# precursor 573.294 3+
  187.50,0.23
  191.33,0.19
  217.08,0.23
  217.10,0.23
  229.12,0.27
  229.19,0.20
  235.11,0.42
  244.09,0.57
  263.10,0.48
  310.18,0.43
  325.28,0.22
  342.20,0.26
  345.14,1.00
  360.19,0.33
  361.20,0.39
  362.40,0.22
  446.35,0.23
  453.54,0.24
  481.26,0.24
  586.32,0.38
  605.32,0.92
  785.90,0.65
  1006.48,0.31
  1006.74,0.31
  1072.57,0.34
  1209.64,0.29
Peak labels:
y2+ 310.18
y4+ 586.32
y8+ 1072.57
y9+ 1209.64
y9++ 605.32
y12++ 785.90
b2+ 263.10
a2+ 235.11
First choice: FDFVHEMILYLYK 0.99
Mods: none; Formula: C85H120N16O20S; Calculated mass: 1716.8586 Da; Bond coverage: 6 of 12; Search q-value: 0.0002; Stretches of unproven order: F3-V4, E6-L9, Y10-L11, Y12-K13

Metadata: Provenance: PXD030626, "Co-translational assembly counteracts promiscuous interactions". The sample is from Saccharomyces cerevisiae. Cleavage enzyme: trypsin. What were the spectra measured on? Orbitrap Fusion Lumos. Fragment peaks have been charge-reduced to 1+ wherever their charge could be determined.